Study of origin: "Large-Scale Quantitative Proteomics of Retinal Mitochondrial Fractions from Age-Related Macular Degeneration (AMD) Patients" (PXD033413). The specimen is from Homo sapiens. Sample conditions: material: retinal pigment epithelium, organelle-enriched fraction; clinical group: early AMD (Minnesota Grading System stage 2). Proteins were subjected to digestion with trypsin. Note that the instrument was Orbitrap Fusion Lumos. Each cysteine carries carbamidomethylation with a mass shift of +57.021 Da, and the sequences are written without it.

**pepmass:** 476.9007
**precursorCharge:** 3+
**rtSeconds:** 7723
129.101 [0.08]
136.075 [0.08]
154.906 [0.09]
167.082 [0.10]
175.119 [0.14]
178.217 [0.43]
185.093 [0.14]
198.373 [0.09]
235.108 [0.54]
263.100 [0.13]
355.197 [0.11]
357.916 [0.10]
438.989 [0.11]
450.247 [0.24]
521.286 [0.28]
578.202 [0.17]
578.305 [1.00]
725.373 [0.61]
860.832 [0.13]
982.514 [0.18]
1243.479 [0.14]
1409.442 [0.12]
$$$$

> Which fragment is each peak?
578.31 -> y5, 725.37 -> y6, 235.11 -> a2, 521.29 -> y4, 450.25 -> y3, 982.51 -> y9, 175.12 -> y1, 185.09 -> internal-SP, 263.10 -> b2, 355.20 -> internal-PSGI, 167.08 -> internal-SP-H2O

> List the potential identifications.
DFSPSGIFGAFQR, 99%

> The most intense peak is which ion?
At m/z 578.305: y5, corresponding to the last 5 residues (GAFQR), charge 1+.

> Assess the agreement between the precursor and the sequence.
Against the calculated m/z of 476.9017, the error is -2.2 ppm.

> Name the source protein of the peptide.
ATP synthase F(0) complex subunit f, mitochondrial (ATP5MF, P56134), residues 34 to 46.